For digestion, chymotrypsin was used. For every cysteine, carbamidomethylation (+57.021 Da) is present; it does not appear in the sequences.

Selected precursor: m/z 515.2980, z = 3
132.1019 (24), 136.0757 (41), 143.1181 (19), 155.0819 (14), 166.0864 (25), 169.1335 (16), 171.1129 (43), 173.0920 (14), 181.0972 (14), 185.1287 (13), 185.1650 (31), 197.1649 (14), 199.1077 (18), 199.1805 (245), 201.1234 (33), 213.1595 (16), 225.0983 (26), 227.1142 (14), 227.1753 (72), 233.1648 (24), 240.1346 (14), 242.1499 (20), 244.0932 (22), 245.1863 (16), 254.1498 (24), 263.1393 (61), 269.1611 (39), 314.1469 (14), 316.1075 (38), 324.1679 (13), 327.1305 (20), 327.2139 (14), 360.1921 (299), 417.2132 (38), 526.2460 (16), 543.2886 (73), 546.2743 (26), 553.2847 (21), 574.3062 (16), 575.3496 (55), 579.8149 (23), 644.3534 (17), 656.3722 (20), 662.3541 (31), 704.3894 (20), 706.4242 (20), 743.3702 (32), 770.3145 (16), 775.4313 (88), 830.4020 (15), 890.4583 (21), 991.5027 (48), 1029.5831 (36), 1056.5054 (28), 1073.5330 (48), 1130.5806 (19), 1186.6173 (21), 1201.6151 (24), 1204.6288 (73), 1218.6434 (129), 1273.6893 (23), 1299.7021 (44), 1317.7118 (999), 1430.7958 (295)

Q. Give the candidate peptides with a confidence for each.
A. IIVARTDAESSRLL
P(correct): 0.99

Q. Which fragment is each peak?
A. 132.1019 [y1] | 245.1863 [y2] | 575.3496 [y5] | 704.3894 [y6] | 775.4313 [y7] | 890.4583 [y8] | 991.5027 [y9] | 574.3062 [y10 2+] | 1218.6434 [y11] | 1317.7118 [y12] | 1430.7958 [y13] | 227.1753 [b2] | 1299.7021 [b12] | 1130.5806 [y10-NH3] | 1201.6151 [y11-NH3] | 199.1805 [a2] | 143.1181 [int(VA-CO)] | 171.1129 [int(VA)] | 185.1650 [int(IV-CO)] | 213.1595 [int(IV)] | 327.2139 [int(VAR)]

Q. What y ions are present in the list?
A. y1, y2, y5, y6, y7, y8, y9, y10, y11, y12 and y13.